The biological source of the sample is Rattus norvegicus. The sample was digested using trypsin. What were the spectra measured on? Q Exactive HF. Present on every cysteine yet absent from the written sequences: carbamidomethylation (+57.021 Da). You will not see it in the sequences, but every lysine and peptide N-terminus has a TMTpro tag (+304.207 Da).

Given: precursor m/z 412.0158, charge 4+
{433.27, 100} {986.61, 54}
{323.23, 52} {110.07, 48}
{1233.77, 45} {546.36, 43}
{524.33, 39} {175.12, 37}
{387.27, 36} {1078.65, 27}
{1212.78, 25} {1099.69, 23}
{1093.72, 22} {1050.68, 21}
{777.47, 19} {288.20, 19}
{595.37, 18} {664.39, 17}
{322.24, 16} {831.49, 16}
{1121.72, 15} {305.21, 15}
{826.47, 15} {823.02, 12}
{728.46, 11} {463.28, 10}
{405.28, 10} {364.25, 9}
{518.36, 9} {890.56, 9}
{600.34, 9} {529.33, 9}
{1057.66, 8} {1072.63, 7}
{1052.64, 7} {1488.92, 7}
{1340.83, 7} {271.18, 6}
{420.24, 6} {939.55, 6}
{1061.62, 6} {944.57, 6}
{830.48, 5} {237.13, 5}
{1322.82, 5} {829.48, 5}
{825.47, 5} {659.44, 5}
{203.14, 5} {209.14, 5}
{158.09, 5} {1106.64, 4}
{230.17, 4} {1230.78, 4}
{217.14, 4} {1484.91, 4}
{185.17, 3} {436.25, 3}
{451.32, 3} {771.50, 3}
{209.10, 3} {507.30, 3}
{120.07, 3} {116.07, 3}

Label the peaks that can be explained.
433.27 = b1 | 986.61 = y5 | 110.07 = Imm-H | 546.36 = b2 | 175.12 = y1 | 1212.78 = y7 | 1099.69 = y6 | 288.20 = y2 | 305.21 = intact tag | 823.02 = p++ | 405.28 = a1 | 518.36 = a2 | 529.33 = b2-NH3 | 271.18 = y2-NH3 | 659.44 = b3 | 158.09 = y1-NH3

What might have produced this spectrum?
1. QLLHEKIR (confidence 0.99)

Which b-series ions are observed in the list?
b1, b2 and b3.

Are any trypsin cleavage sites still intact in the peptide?
1 in total, after K6.

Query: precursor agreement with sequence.
The m/z calculates to 412.0156, so the error is +0.5 ppm.